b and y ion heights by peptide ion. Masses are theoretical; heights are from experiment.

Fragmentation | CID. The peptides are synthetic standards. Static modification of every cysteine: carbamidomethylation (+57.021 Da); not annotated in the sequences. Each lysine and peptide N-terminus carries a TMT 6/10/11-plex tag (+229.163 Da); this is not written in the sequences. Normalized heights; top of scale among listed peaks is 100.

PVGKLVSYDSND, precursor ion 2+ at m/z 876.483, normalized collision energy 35
426.291=3 <b2>
526.865=15 <b6++>
570.381=8 <b7++>
651.913=6 <b8++>
663.841=3 <y10++>
700.242=2 <y6>
709.426=100 <b9++>
713.375=2 <y11++>
752.942=9 <b10++>
799.310=3 <y7>
809.964=18 <b11++>
840.571=8 <b4>
953.655=4 <b5>
1052.723=9 <b6>
1139.755=2 <b7>
1269.652=1 <y9>
1326.674=6 <y10>
1425.742=1 <y11>

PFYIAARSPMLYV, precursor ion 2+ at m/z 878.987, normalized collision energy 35
474.291=3 <b2>
525.274=3 <y4>
568.327=2 <b8++>
637.355=5 <b3>
642.344=2 <y11++>
682.373=8 <b10++>
709.359=2 <y6>
715.879=1 <y12++>
738.915=18 <b11++>
750.439=4 <b4>
820.447=100 <b12++>
821.476=30 <b5>
892.513=2 <b6>
936.497=2 <y8>
1007.534=4 <y9>
1048.614=2 <b7>
1120.618=4 <y10>
1135.646=1 <b8>
1283.682=3 <y11>
1363.739=1 <b10>
1430.750=1 <y12>
1476.823=2 <b11>

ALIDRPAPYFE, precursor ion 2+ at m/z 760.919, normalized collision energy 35
295.129=9 <y2>
301.207=20 <b1>
399.755=8 <b5++>
414.291=23 <b2>
440.222=9 <y7++>
448.282=2 <b6++>
458.192=2 <y3>
483.800=8 <b7++>
527.375=17 <b3>
532.327=8 <b8++>
554.277=1 <y9++>
555.245=25 <y4>
610.819=2 <y10++>
613.858=43 <b9++>
626.282=3 <y5>
642.402=100 <b4>
687.393=77 <b10++>
723.335=20 <y6>
798.503=18 <b5>
879.436=76 <y7>
895.556=1 <b6>
966.593=15 <b7>
994.463=14 <y8>
1063.646=1 <b8>
1107.547=18 <y9>
1220.631=21 <y10>
1226.709=4 <b9>

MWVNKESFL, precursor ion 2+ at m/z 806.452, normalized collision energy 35
361.211=24 <b1>
547.290=24 <b2>
559.333=14 <b5++>
623.855=86 <b6++>
626.350=24 <y8++>
646.358=19 <b3>
667.371=100 <b7++>
740.905=95 <b8++>
760.401=14 <b4>
852.503=10 <y5>
966.546=29 <y6>
1065.614=24 <y7>
1251.693=33 <y8>

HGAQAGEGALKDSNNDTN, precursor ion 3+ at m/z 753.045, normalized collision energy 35
234.108=2 <y2>
248.147=2 <b3++>
312.177=3 <b4++>
347.695=4 <b5++>
349.135=2 <y3>
367.229=4 <b1>
376.206=3 <b6++>
440.727=14 <b7++>
469.238=25 <b8++>
495.288=4 <b3>
504.757=33 <b9++>
561.299=16 <b10++>
577.221=8 <y5>
623.346=10 <b4>
625.315=7 <y9++>
660.833=2 <y10++>
664.253=10 <y6>
689.344=31 <y11++>
694.383=21 <b5>
739.928=100 <b11++>
753.865=4 <y12++>
779.280=10 <y7>
782.376=3 <y13++>
797.441=57 <b12++>
817.895=5 <y14++>
840.957=23 <b13++>
880.447=13 <b7>
881.924=7 <y15++>
897.979=29 <b14++>
917.442=2 <y16++>
937.469=6 <b8>
945.953=4 <y17++>
955.000=22 <b15++>
1008.506=7 <b9>
1012.513=26 <b16++>
1063.037=4 <b17++>
1121.590=5 <b10>
1136.538=9 <y8>
1249.622=3 <y9>

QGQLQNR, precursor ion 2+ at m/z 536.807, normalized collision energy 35
175.119=19 <y1>
289.162=8 <y2>
358.229=52 <b1>
415.250=20 <b2>
417.220=11 <y3>
530.305=19 <y4>
543.309=61 <b3>
656.393=69 <b4>
658.363=10 <y5>
715.385=100 <y6>
784.451=74 <b5>
898.494=64 <b6>

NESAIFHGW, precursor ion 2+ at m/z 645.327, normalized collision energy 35
262.119=3 <y2>
344.213=4 <b1>
365.687=1 <y6++>
399.178=20 <y3>
473.256=5 <b2>
514.772=63 <b7++>
543.282=74 <b8++>
546.246=21 <y4>
560.288=3 <b3>
631.325=19 <b4>
659.330=2 <y5>
730.367=1 <y6>
744.409=54 <b5>
817.399=3 <y7>
891.477=100 <b6>
946.442=29 <y8>
1028.536=4 <b7>

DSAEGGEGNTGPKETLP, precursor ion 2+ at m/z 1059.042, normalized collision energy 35
345.197=7 <b1>
432.229=2 <b2>
503.266=3 <b3>
632.309=8 <b4>
689.330=2 <b5>
743.391=1 <y13++>
746.352=3 <b6>
816.503=1 <y5>
829.923=8 <b13++>
843.431=1 <y15++>
875.394=9 <b7>
886.947=3 <y16++>
894.444=20 <b14++>
913.556=5 <y6>
932.416=3 <b8>
944.968=27 <b15++>
970.577=7 <y7>
1001.510=100 <b16++>
1046.459=2 <b9>
1071.625=2 <y8>
1147.506=3 <b10>
1204.528=3 <b11>
1242.689=6 <y10>
1371.732=2 <y11>
1428.753=1 <y12>
1485.775=6 <y13>
1614.817=1 <y14>
1772.886=4 <y16>

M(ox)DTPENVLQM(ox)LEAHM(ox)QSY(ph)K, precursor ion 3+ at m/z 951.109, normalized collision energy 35
376.276=34 <y1>
377.206=8 <b1>
417.702=2 <y4++>
491.219=11 <y5++>
492.233=26 <b2>
559.749=26 <y6++>
593.280=21 <b3>
595.267=27 <y7++>
619.305=23 <y2>
659.789=8 <y8++>
690.333=7 <b4>
706.337=37 <y3>
716.331=14 <y9++>
789.848=14 <y10++>
819.376=18 <b5>
834.396=8 <y4>
853.878=95 <y11++>
910.420=54 <y12++>
933.419=100 <b6>
935.947=70 <b14++>
959.954=5 <y13++>
981.431=31 <y5>
1009.465=33 <b15++>
1016.975=10 <y14++>
1032.487=21 <b7>
1073.495=15 <b16++>
1081.497=13 <y15++>
1117.010=14 <b17++>
1118.490=25 <y6>
1130.023=7 <y16++>
1145.571=20 <b8>
1180.547=36 <y17++>
1189.527=17 <y7>
1238.060=21 <y18++>
1238.525=5 <b18++>
1273.630=18 <b9>
1318.570=6 <y8>
1420.665=3 <b10>
1431.654=18 <y9>
1533.749=3 <b11>
1578.689=3 <y10>
1662.792=9 <b12>
1733.829=11 <b13>

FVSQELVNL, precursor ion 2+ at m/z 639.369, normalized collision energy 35
246.145=29 <y2>
345.213=6 <y3>
458.297=4 <y4>
476.307=6 <b2>
563.339=1 <b3>
587.340=1 <y5>
691.398=4 <b4>
802.430=3 <y7>
820.440=16 <b5>
933.524=34 <b6>
1032.593=100 <b7>
1146.636=1 <b8>